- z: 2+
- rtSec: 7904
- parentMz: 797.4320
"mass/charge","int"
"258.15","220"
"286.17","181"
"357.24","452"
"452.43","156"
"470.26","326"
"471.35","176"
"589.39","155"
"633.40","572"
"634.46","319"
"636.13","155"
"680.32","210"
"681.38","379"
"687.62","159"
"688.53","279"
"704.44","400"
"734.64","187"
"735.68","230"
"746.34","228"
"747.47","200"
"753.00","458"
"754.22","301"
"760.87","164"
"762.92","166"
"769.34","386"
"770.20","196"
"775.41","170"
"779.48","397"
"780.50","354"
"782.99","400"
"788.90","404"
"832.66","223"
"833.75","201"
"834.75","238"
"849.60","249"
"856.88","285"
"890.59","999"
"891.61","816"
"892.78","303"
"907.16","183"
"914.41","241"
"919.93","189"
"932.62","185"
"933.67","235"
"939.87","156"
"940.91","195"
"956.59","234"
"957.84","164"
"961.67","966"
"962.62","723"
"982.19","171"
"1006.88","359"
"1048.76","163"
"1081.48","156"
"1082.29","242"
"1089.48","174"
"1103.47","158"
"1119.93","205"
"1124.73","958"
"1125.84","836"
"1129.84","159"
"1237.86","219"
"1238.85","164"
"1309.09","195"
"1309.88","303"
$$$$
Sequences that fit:
1. (+57.02)-DIAIYAPLTGEFVK | 35%
Assigned peaks:
m/z 258.15: a2
m/z 286.17: b2
m/z 357.24: b3
m/z 470.26: b4
m/z 633.40: b5
m/z 680.32: y6
m/z 704.44: b6
m/z 890.59: y8
m/z 961.67: y9
m/z 962.62: y9 iso1
m/z 1124.73: y10
m/z 1125.84: y10 iso1
m/z 1237.86: y11
m/z 1238.85: y11 iso1

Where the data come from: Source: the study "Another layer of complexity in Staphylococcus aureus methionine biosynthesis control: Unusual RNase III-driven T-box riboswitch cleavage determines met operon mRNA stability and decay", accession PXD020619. The sample originates from Staphylococcus aureus subsp. aureus str. Newman. Enzyme: trypsin. For these spectra the fragmentation method was CID. The fragment scans are low resolution (about ±0.5 m/z).